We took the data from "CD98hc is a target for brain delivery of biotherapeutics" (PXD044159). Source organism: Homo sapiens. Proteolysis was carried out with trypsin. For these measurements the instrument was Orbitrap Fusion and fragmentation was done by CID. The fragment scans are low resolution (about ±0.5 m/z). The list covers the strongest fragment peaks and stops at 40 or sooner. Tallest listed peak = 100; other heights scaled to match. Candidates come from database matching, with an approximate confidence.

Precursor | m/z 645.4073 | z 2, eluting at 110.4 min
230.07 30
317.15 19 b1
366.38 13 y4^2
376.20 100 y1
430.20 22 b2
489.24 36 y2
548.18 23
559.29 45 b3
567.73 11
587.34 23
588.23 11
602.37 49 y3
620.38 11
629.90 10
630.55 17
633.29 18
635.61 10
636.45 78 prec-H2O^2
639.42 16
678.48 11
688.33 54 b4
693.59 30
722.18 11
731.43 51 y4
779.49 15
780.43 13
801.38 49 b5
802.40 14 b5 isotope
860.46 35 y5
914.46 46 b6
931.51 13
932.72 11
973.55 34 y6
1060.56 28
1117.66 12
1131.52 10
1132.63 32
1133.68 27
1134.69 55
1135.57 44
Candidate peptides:
* (tmt)-SLEELIK(tmt) [0.98]
Calculated mass: 1288.8008 Da
Explained intensity: 57%
Observed mass: 1288.800 Da
Order taken from the database: none